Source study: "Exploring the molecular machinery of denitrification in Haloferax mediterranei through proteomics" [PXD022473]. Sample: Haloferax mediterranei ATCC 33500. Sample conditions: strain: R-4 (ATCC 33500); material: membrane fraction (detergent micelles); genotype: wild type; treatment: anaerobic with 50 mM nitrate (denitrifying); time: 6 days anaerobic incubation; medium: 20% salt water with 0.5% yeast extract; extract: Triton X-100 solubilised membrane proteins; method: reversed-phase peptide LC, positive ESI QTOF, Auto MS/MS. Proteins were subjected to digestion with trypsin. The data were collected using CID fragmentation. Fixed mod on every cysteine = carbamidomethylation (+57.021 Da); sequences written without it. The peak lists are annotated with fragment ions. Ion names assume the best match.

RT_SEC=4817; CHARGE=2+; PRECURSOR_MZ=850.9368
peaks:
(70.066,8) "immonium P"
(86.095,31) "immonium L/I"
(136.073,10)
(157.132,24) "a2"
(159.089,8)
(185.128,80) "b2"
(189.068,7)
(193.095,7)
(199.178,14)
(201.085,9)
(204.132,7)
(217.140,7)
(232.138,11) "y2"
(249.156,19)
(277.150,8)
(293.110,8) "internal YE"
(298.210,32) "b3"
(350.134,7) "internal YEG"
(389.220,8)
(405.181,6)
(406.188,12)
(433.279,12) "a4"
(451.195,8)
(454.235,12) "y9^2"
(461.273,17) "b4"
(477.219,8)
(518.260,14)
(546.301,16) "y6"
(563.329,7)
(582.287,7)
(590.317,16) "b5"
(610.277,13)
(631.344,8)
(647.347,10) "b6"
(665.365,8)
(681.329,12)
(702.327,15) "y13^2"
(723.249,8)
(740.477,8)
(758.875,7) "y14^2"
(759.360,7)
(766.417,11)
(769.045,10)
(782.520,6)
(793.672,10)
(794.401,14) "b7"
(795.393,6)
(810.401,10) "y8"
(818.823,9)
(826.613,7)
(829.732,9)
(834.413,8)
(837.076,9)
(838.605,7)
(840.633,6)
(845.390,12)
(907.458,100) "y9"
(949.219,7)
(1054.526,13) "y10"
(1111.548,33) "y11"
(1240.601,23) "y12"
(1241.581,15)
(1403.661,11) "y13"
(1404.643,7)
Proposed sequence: AILYEGFPTYGGLSGR (0.99)
Modifications: none
Backbone bonds with an ion: 9 of 15
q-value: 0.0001
Taxon: Haloferax mediterranei